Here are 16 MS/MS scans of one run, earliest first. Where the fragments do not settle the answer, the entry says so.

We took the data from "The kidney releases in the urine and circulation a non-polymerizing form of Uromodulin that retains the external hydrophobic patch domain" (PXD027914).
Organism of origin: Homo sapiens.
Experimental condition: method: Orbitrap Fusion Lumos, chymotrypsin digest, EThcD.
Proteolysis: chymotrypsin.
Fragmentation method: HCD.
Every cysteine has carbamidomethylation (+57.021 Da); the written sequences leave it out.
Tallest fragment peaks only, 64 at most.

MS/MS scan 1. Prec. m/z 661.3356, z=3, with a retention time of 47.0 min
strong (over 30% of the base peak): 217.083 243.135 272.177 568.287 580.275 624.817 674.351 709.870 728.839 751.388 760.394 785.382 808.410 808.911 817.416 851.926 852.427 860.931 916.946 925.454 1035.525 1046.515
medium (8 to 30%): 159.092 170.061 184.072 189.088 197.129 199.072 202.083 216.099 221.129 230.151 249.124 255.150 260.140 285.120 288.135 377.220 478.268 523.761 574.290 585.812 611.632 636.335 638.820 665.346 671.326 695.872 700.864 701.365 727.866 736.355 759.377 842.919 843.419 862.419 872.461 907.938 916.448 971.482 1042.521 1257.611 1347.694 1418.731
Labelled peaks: 184.072 internal-NS-H2O, 189.088 internal-SE-CO, 199.072 internal-SE-H2O, 202.083 internal-NS, 216.099 internal-TN, 217.083 internal-SE, 221.129 a2, 230.151 internal-TK, 243.135 y2-H2O, 249.124 b2, 377.220 b3, 478.268 b4, 624.817 b10++, 665.346 b11-H2O++, 674.351 b11++, 700.864 b12-H2O++, 701.365 b12-H2O++ isotope, 709.870 b12++, 736.355 b6, 751.388 b13-H2O++, 760.394 b13++, 808.410 b14-H2O++, 808.911 b14-H2O++ isotope, 817.416 b14++, 851.926 b15-H2O++, 852.427 b15-NH3++, 860.931 b15++, 862.419 y8, 916.448 b16-H2O++, 916.946 b16-NH3++, 925.454 b16++, 1347.694 b11, 1418.731 b12
Assignment: FTKTEELNREVATNSEL selected as M+1
Reliability: 99%
Modifications: none
Chemical formula: C84H137N23O32
Backbone bonds with an ion: 12 of 16
Observed mass: 1980.985 Da (M+1 peak)

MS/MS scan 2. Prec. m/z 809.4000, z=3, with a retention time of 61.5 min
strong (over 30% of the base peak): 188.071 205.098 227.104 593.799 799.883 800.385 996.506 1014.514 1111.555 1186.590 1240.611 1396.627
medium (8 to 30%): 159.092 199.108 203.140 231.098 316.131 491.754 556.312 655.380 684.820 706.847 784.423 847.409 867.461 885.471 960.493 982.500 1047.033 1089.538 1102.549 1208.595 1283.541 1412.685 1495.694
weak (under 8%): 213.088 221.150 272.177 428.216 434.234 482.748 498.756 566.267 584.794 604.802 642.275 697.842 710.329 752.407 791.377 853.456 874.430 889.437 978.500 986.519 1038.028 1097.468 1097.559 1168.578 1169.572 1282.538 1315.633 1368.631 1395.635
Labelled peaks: 159.092 immonium W, 199.108 internal-EP-CO, 205.098 y1, 213.088 internal-ET-H2O, 227.104 internal-EP, 231.098 internal-ET, 316.131 y2-H2O, 428.216 internal-VEQA, 434.234 b8-H2O++, 498.756 b9-H2O++, 556.312 b5, 584.794 y9-H2O++, 593.799 y9++, 655.380 b6, 697.842 y11-H2O++, 706.847 y11++, 752.407 internal-PELRQQ, 784.423 b7, 847.409 y6, 867.461 b8-H2O, 885.471 b8, 960.493 y7, 986.519 a9, 996.506 b17++, 1014.514 b9, 1038.028 b18-H2O++, 1047.033 b18++, 1089.538 y8, 1102.549 b19-H2O++, 1168.578 y9-H2O, 1169.572 y9-NH3, 1186.590 y9, 1240.611 b11, 1315.633 y10, 1412.685 y11
Assignment: KVEQAVETEPEPELRQQTEW
Reliability: 99%
Modifications: none
Chemical formula: C105H164N28O38
Backbone bonds with an ion: 13 of 19
Observed mass: 2425.178 Da
Peptide ends: one end was not made by the enzyme

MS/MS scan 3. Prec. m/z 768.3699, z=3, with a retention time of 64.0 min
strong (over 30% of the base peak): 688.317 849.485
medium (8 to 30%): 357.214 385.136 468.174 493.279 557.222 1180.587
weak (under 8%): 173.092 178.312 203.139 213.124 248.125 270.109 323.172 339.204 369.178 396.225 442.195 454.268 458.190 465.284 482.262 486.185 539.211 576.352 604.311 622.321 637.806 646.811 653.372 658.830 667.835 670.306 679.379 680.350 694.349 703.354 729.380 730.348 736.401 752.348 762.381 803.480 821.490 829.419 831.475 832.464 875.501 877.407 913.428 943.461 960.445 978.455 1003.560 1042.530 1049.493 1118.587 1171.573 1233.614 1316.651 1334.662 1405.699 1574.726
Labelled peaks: 248.125 y2, 729.380 y7, 730.348 b7, 752.348 b14++, 829.419 b8, 943.461 b9, 1042.530 b10, 1171.573 b11, 1574.726 b15
Assignment: RNVSTGDVNVEM[+15.9949]NAAPGVDLTQ
Reliability: 90%
Modifications: oxidation on M12
Chemical formula: C93H155N29O37S
Backbone bonds with an ion: 8 of 21
Observed mass: 2302.088 Da
Peptide ends: one end was not made by the enzyme

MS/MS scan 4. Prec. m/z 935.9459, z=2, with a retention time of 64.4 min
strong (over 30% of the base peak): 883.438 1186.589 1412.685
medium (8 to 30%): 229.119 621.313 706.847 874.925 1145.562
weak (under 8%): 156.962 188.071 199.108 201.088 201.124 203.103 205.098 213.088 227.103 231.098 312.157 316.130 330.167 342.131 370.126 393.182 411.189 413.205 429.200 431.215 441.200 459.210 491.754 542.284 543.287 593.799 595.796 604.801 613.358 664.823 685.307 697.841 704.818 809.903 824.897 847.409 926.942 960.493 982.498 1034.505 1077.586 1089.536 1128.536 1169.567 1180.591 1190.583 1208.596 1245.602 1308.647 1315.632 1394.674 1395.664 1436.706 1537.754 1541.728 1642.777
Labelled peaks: 199.108 internal-EP-CO, 201.124 a2, 203.103 internal-ET-CO, 205.098 y1, 213.088 internal-ET-H2O, 227.103 internal-EP, 229.119 b2, 231.098 internal-ET, 312.157 b3-H2O, 316.130 y2-H2O, 330.167 b3, 431.215 a4, 441.200 b4-H2O, 459.210 b4, 593.799 y9++, 685.307 b6, 697.841 y11-H2O++, 706.847 y11++, 824.897 b14-H2O++, 847.409 y6, 926.942 prec-H2O++, 960.493 y7, 1089.536 y8, 1169.567 y9-NH3, 1180.591 b10, 1186.589 y9, 1308.647 b11, 1315.632 y10, 1394.674 y11-H2O, 1395.664 y11-NH3, 1412.685 y11, 1436.706 b12, 1537.754 b13, 1541.728 y12, 1642.777 y13
Assignment: VETEPEPELRQQTEW
Reliability: 99%
Modifications: none
Chemical formula: C81H123N21O30
Backbone bonds with an ion: 13 of 14
Observed mass: 1869.877 Da
Peptide ends: one end was not made by the enzyme

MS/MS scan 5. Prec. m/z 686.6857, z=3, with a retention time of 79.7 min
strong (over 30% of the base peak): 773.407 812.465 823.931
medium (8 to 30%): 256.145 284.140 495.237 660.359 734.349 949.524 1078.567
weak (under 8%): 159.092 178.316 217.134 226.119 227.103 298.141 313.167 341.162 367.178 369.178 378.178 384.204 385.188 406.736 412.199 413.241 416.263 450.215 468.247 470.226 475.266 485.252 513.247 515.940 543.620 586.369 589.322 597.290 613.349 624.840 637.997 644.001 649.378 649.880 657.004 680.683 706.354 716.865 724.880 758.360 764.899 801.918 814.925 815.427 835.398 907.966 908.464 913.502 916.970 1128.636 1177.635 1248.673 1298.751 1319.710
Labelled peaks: 159.092 immonium W, 226.119 b3, 227.103 internal-PE, 256.145 internal-PW-CO, 284.140 internal-PW, 298.141 internal-PEA, 341.162 internal-GPW, 367.178 internal-PWT-H2O, 369.178 internal-PEAA, 384.204 a4, 385.188 internal-PWT, 406.736 y7++, 412.199 b4, 416.263 y3, 468.247 internal-PEAAV, 475.266 y8++, 485.252 a5, 495.237 b5-H2O, 513.247 b5, 586.369 y5, 589.322 y10++, 597.290 internal-PEAAVE, 624.840 y11++, 644.001 y17+++, 660.359 y12++, 680.683 prec-H2O+++, 724.880 y13++, 764.899 y14-NH3++, 773.407 y14++, 812.465 y7, 814.925 y15-H2O++, 815.427 y15-H2O++ isotope, 823.931 y15++, 907.966 y16-H2O++, 908.464 y16-NH3++, 916.970 y16++, 949.524 y8, 1078.567 y9, 1177.635 y10, 1248.673 y11, 1319.710 y12
Assignment: AGPWTPEAAVEHPEAVRQL
Reliability: 99%
Modifications: none
Chemical formula: C92H140N26O28
Backbone bonds with an ion: 13 of 18
Observed mass: 2057.035 Da
Peptide ends: one end was not made by the enzyme

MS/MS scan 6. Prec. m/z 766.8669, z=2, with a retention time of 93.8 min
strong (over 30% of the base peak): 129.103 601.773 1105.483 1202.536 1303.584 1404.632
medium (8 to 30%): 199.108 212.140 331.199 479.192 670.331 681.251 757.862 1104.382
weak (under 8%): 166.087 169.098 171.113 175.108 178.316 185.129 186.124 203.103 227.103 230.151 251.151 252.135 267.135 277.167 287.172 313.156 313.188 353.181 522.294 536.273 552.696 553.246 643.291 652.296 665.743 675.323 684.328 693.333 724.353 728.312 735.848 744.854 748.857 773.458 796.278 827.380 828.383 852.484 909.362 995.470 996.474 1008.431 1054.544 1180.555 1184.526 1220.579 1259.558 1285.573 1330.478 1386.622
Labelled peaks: no ion series assigned
Assignment: no reliable match
Observed mass: 1531.719 Da

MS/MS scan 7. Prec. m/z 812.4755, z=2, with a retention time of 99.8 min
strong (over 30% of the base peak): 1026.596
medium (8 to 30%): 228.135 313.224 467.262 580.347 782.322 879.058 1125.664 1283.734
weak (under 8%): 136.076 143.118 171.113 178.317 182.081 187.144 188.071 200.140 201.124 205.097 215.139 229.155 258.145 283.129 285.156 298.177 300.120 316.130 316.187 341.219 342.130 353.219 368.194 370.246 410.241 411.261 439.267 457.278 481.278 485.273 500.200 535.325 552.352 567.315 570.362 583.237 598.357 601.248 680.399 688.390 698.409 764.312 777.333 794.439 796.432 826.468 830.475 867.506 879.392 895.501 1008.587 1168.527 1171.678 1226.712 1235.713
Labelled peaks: 143.118 a2, 171.113 b2, 200.140 a3, 201.124 internal-TV, 228.135 b3, 258.145 internal-GTV, 285.156 internal-GGIG, 298.177 internal-TVP, 313.224 a4, 341.219 b4, 353.219 internal-VPVG, 481.278 b6-H2O, 570.362 a7, 580.347 b7-H2O, 598.357 b7, 688.390 b15-H2O++, 830.475 y8, 1008.587 y10-H2O, 1026.596 y10, 1125.664 y11, 1226.712 y12, 1235.713 b13, 1283.734 y13
Assignment: IGGIGTVPVGRVETGVL
Reliability: 99%
Modifications: none
Chemical formula: C72H126N20O22
Backbone bonds with an ion: 8 of 16
Observed mass: 1622.936 Da
Peptide ends: one end was not made by the enzyme

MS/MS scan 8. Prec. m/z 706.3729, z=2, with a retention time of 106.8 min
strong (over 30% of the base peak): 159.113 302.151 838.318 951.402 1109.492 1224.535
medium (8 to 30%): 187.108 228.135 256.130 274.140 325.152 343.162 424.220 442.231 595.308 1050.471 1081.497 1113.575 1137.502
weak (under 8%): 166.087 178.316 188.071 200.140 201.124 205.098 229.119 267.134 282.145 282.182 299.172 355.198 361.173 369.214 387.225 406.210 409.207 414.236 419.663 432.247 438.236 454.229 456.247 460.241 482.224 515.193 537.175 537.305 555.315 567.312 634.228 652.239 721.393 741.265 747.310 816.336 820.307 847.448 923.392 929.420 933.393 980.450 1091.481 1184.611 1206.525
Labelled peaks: 166.087 y1, 200.140 a2, 228.135 b2, 267.134 y2, 282.145 b3-NH3, 299.172 b3, 721.393 y6, 1113.575 y10, 1184.611 y11
Assignment: NLAPGTHPPFITF
Reliability: 15%
Other candidates: NLAPGTHPPFLTF (15%); something unlisted (70%)
Observed mass: 1410.731 Da

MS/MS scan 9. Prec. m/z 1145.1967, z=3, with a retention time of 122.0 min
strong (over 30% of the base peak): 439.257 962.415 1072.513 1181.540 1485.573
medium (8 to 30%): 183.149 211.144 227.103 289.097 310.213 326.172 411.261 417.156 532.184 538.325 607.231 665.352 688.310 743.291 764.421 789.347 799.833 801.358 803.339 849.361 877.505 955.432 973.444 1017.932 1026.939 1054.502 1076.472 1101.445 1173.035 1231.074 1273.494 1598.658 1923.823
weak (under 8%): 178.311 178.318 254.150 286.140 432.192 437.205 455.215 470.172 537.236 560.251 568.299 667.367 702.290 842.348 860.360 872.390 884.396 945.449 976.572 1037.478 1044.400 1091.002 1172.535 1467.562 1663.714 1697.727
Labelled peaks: 183.149 internal-PI-CO, 211.144 internal-PI, 227.103 internal-EP, 254.150 b3-H2O, 286.140 internal-N[+0.9840]GL, 289.097 internal-CQ, 310.213 internal-LVP, 326.172 internal-VEP, 417.156 internal-CQQ, 432.192 b4, 439.257 internal-PIVE, 455.215 internal-VEPE, 470.172 y3, 532.184 internal-CQQN[+0.9840], 560.251 b5, 607.231 y4, 665.352 internal-PIVEPE, 688.310 b6, 743.291 y12++, 799.833 y13++, 803.339 b7, 842.348 b8-H2O, 849.361 y6, 860.360 b8, 945.449 a9, 955.432 b9-H2O, 962.415 y16++, 973.444 b9, 1017.932 y17-H2O++, 1026.939 y17++, 1054.502 b10-H2O, 1072.513 b10, 1076.472 y18++, 1101.445 y8, 1172.535 y20-H2O++, 1173.035 y20-NH3++, 1181.540 y20++, 1231.074 y21++, 1273.494 y10, 1467.562 y12-H2O, 1485.573 y12, 1598.658 y13, 1697.727 y14, 1923.823 y16
Assignment: ASICQQN[+0.9840]GLVPIVEPEVIPDGDHDLEHCQY
Reliability: 99%
Modifications: deamidation on N7
Chemical formula: C147H225N39O52S2
Backbone bonds with an ion: 18 of 29
Observed mass: 3432.568 Da

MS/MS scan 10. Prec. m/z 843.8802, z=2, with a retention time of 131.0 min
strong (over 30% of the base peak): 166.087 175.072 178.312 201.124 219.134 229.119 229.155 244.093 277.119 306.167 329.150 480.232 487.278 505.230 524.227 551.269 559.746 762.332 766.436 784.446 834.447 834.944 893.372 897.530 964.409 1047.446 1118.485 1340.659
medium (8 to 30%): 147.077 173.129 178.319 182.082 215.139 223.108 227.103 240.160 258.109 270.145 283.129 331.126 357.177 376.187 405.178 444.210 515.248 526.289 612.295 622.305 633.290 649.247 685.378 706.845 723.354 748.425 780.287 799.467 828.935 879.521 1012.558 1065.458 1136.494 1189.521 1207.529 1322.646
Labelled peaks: 201.124 a2, 219.134 y2, 229.119 b2, 306.167 y3, 376.187 b3, 405.178 internal-FEQ, 480.232 y5, 505.230 b4, 551.269 y6, 622.305 y7, 633.290 b5, 723.354 y8, 762.332 b6, 893.372 b7, 964.409 b8, 1047.446 b9-H2O, 1065.458 b9, 1118.485 b10-H2O, 1136.494 b10, 1189.521 b11-H2O, 1207.529 b11
Assignment: LDFEQEMATAASSSSL
Reliability: 99%
Modifications: none
Chemical formula: C70H111N17O29S
Backbone bonds with an ion: 12 of 15
Observed mass: 1685.746 Da
Peptide ends: one end was not made by the enzyme

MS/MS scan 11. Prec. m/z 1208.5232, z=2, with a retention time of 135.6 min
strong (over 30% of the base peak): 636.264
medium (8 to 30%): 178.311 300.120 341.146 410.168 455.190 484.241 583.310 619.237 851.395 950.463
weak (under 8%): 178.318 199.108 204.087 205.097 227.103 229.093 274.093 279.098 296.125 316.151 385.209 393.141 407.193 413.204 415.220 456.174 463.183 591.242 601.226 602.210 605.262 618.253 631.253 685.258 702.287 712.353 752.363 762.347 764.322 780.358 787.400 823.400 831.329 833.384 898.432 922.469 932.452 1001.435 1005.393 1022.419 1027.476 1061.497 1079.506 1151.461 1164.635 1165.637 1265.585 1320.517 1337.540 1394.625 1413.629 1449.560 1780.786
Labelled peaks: 199.108 internal-PE-CO, 205.097 b2, 227.103 internal-PE, 229.093 internal-NN, 279.098 y2-NH3, 296.125 y2, 300.120 internal-PSD, 316.151 internal-SDI, 341.146 internal-PEN, 393.141 y3-NH3, 410.168 y3, 413.204 internal-PSDI, 455.190 internal-PENN, 463.183 internal-YPSD, 484.241 internal-PSDIA, 583.310 internal-PSDIAV, 618.253 y5-H2O, 619.237 y5-NH3, 636.264 y5, 752.363 a7, 762.347 b7-H2O, 764.322 y6, 780.358 b7, 823.400 a8, 833.384 b8-H2O, 851.395 b8, 922.469 a9, 932.452 b9-H2O, 950.463 b9, 1005.393 y9-NH3, 1022.419 y9, 1061.497 b10-H2O, 1079.506 b10, 1151.461 y10, 1265.585 b11, 1320.517 y11-NH3, 1337.540 y11, 1394.625 b12, 1449.560 y12-NH3, 1780.786 b16
Assignment: GFYPSDIAVEWESNGQPENNY
Reliability: 99%
Modifications: none
Chemical formula: C108H146N26O38
Backbone bonds with an ion: 11 of 20
Observed mass: 2415.032 Da
Peptide ends: one end was not made by the enzyme

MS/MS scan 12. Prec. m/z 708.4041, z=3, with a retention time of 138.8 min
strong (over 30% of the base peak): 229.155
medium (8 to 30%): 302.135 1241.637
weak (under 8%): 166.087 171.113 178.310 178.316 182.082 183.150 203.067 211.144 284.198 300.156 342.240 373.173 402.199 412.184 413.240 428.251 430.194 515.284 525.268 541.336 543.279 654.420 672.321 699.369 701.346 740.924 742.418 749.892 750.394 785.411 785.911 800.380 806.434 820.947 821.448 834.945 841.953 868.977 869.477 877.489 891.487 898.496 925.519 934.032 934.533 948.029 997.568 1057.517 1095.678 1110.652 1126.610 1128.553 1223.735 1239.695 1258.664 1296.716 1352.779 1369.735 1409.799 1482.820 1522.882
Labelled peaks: 171.113 internal-VA, 203.067 b2, 211.144 y2-H2O, 229.155 y2, 284.198 internal-AVI, 300.156 internal-GLE, 302.135 b3, 342.240 y3, 373.173 b4, 402.199 a5, 412.184 b5-H2O, 413.240 internal-EAVI, 428.251 internal-KEAV, 430.194 b5, 515.284 a6, 525.268 b6-H2O, 543.279 b6, 672.321 b7, 749.892 b15++, 750.394 b15++ isotope, 785.411 b16++, 785.911 b16++ isotope, 800.380 b9, 834.945 b17++, 891.487 b18++, 948.029 b19++, 1057.517 b11, 1128.553 b12, 1241.637 b13, 1369.735 b14
Assignment: SDVAGLEGAKEALKEAVILPI
Reliability: 99%
Modifications: none
Chemical formula: C95H163N23O31
Backbone bonds with an ion: 16 of 20
Observed mass: 2122.190 Da
Peptide ends: one end was not made by the enzyme

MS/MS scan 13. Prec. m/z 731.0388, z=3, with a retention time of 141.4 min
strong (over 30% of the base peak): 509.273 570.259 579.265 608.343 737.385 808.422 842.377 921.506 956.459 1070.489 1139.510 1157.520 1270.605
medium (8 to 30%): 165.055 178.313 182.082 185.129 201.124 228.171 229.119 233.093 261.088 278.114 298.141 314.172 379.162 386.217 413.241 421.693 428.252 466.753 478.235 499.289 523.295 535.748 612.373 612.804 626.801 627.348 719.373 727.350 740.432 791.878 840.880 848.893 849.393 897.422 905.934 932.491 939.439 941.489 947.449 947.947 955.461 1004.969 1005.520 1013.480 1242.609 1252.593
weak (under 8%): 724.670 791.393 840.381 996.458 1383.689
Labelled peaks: 182.082 y1, 185.129 internal-IA, 201.124 internal-SI, 228.171 internal-VK, 229.119 internal-LD, 314.172 internal-IAE, 413.241 internal-IAEV, 421.693 b7++, 428.252 internal-AEVK, 478.235 b8++, 509.273 y4, 535.748 b9++, 570.259 b10-H2O++, 579.265 b10++, 608.343 y5, 626.801 b11-H2O++, 719.373 y6-H2O, 727.350 b6, 737.385 y6, 791.393 y7-NH3, 808.422 y7, 842.377 b7, 921.506 y8, 932.491 b17-H2O++, 941.489 b17++, 955.461 b8, 1005.520 b18++, 1070.489 b9, 1139.510 b10-H2O, 1157.520 b10, 1242.609 a11, 1252.593 b11-H2O, 1270.605 b11, 1383.689 b12
Assignment: DNNRNLDLDSIIAEVKAQY
Reliability: 99%
Modifications: none
Chemical formula: C93H151N27O34
Backbone bonds with an ion: 12 of 18
Observed mass: 2190.095 Da
Peptide ends: one end was not made by the enzyme

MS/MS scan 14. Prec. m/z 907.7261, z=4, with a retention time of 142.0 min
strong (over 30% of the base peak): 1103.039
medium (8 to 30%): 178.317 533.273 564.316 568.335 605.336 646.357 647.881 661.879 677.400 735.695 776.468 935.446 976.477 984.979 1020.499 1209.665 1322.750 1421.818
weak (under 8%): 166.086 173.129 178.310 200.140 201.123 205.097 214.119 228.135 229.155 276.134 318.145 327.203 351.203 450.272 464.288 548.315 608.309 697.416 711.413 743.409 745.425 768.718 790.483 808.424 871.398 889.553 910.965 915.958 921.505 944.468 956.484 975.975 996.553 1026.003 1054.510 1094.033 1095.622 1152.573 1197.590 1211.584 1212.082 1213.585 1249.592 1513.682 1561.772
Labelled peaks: 166.086 y1, 173.129 internal-IS-CO, 200.140 internal-NI-CO, 201.123 internal-IS, 205.097 internal-GF, 214.119 internal-VN, 228.135 internal-NI, 276.134 internal-AGF, 318.145 internal-PGY, 327.203 internal-VNI, 351.203 internal-PPGV, 450.272 internal-PPGVV, 464.288 y4, 548.315 b11++, 564.316 internal-PPGVVN, 605.336 b12++, 646.357 b6, 661.879 b13++, 711.413 b14++, 735.695 y22+++, 743.409 b7, 768.718 y23+++, 915.958 y18++, 944.468 y19++, 996.553 b10, 1026.003 y20++, 1054.510 y21++, 1094.033 y22-H2O++, 1095.622 b11, 1103.039 y22++, 1152.573 y23++, 1209.665 b12, 1249.592 y11, 1322.750 b13, 1421.818 b14, 1561.772 y15
Assignment: IKEAGFPPGVVNIVPGYGPTAGAAISSHMDIDKVAF selected as M+2
Reliability: 90%
Modifications: none
Chemical formula: C166H257N41O48S
Backbone bonds with an ion: 15 of 35
Observed mass: 3626.875 Da (M+2 peak)

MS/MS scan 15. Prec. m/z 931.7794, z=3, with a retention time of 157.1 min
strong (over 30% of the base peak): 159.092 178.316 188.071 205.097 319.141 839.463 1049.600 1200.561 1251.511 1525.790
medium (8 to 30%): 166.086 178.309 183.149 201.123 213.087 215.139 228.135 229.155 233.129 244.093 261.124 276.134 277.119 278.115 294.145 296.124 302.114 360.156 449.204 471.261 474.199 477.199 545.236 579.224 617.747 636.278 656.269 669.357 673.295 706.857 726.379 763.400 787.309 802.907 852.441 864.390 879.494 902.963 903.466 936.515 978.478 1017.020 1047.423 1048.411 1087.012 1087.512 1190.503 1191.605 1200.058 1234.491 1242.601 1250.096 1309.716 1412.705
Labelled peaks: 159.092 immonium W, 205.097 y1, 296.124 b3-H2O, 302.114 y2-NH3, 319.141 y2, 360.156 internal-PDF, 449.204 a4, 471.261 internal-PYPL, 474.199 internal-PDFN, 477.199 b4, 545.236 internal-PDFNA, 669.357 internal-PKSDQI, 706.857 b13++, 763.400 b14++, 1242.601 b11, 1412.705 b13, 1525.790 b14
Assignment: DTPYPLPKSDQIGLPDFNAGAM[+15.9949]ENW selected as M+1
Reliability: 60%
Other candidates: DTPYPLPKSDQIGLP[+15.9949]DFNAGAMENW selected as M+1 (25%); something unlisted (15%)
Observed mass: 2792.316 Da (M+1 peak)

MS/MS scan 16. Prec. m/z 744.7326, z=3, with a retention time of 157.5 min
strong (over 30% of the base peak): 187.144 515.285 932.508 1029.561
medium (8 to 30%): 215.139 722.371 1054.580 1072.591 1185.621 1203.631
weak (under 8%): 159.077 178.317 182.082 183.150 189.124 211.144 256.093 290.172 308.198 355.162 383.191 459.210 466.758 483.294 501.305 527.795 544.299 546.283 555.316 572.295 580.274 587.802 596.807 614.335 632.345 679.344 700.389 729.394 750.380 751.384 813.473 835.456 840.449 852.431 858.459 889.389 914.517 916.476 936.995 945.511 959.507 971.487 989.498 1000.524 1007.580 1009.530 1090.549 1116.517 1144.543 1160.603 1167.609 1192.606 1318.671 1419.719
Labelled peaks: 159.077 internal-TG, 183.150 internal-PL-CO, 187.144 a2, 189.124 y2, 211.144 internal-PL, 215.139 b2, 290.172 y3, 308.198 internal-PPL, 459.210 b4, 527.795 b10-H2O++, 544.299 a5, 572.295 b5, 700.389 b6, 722.371 y7, 813.473 b7, 835.456 y8, 914.517 b8, 932.508 y9, 1000.524 y19-H2O++, 1009.530 y19++, 1029.561 y10, 1054.580 b10-H2O, 1072.591 b10, 1160.603 y11, 1185.621 b11-H2O, 1203.631 b11, 1318.671 y13, 1419.719 y14
Assignment: TLEDLKITGTMPPLPLEATGL + a sodium ion in place of a proton (+21.982 Da) (site open)
Reliability: 90%
Observed mass: 2231.176 Da